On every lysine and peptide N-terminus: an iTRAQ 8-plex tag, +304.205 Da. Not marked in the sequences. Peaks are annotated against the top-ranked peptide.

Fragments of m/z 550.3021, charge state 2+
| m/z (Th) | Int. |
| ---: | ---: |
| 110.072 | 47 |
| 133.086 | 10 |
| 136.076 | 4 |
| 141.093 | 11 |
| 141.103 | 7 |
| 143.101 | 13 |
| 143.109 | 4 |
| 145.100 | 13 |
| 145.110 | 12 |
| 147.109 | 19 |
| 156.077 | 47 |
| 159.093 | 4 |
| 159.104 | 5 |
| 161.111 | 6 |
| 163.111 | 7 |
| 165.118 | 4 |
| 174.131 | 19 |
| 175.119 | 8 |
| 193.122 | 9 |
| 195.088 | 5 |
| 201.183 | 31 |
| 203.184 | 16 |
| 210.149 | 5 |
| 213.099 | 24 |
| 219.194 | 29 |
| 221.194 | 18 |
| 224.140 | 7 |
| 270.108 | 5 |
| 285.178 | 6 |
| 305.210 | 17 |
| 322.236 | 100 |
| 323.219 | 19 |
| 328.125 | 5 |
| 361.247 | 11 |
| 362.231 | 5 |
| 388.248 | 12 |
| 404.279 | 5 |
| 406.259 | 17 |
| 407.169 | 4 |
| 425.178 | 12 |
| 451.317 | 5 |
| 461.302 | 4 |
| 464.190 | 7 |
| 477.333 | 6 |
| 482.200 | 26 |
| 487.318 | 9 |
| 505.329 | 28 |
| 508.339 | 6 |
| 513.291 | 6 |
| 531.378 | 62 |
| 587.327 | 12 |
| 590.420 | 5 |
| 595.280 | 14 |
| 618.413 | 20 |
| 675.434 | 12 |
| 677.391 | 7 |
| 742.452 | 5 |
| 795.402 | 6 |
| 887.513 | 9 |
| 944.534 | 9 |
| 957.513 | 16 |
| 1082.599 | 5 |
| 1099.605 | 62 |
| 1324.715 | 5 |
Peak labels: 156.077 y1+; 213.099 y2+; 328.125 y3+; 425.178 y4+; 482.200 y5+; 595.280 y6+; 406.259 b1+; 505.329 b2+; 618.413 b3+; 675.434 b4+; 887.513 b6+; 944.534 b7+; 195.088 y2-H2O+; 407.169 y4-H2O+; 464.190 y5-H2O+; 487.318 b2-H2O+; 477.333 a2+; 590.420 a3+; 1099.605 parent+; 270.108 int GPD; 110.072 immonium H; 305.210 intact tag
Leading candidate: TVIGPDGH 99%
PTMs: only the fixed ones
Molecular formula: C41[13C]7H78N13[15N]O15
Precursor error: -7.3 ppm
Intensity explained: 41%
Backbone bonds with an ion: 7 of 7
Observed mass: 1098.590 Da
Cleavage: one end was not made by the enzyme
Residues the ladder does not order: none

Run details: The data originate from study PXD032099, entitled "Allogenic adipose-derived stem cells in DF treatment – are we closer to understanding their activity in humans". Source organism: Homo sapiens. Sample conditions: material: wound scraping; clinical group: neuropathic diabetic foot ulcer. Cleaved with trypsin. The data come from Q Exactive. Fragment peaks have been charge-reduced to 1+ wherever their charge could be determined.